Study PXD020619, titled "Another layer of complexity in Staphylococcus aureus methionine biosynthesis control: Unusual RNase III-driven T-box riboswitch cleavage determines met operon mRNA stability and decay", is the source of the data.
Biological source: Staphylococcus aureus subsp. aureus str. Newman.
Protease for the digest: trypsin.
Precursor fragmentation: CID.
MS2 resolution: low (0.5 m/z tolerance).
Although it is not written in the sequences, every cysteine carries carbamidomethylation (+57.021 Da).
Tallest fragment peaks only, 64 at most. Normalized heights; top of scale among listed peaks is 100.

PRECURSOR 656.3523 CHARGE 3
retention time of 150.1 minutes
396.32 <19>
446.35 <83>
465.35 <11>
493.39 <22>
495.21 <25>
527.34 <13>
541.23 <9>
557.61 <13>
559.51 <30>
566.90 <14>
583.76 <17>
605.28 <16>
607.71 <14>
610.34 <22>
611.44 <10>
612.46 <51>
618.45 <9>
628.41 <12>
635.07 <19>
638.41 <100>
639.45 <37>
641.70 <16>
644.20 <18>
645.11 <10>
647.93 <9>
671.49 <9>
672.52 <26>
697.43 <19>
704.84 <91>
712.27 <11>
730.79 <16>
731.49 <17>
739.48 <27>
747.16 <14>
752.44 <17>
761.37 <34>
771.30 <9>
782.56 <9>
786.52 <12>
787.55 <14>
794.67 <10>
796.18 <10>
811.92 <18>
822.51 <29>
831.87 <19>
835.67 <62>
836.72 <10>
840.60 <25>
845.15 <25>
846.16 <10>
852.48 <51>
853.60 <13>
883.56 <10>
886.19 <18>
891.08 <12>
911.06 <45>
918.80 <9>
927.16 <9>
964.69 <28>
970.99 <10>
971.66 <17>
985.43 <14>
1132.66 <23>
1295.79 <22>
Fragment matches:
446.35 → y4
559.51 → y5 +L
672.52 → y6 +I
835.67 → y7 +Y
964.69 → y8 +E
786.52 → y13^2
396.32 → b4
610.34 → b6 +VD
739.48 → b7 +E
840.60 → b8 +T
1132.66 → b10 +YE
566.90 → b10^2
1295.79 → b11 +Y
704.84 → b12^2 +I
761.37 → b13^2 +L
811.92 → b14^2 +T
911.06 → b16^2 +VV
822.51 → b8-18
493.39 → b9-18^2
752.44 → b13-18^2
852.48 → b15-18^2
611.44 → b6 iso1
836.72 → y7 iso1
Peptide: [Delta:H(2)C(2)]-AANIVDETYEYILTVVK (fair, 80%); alternatively something unlisted (speculative, 20%)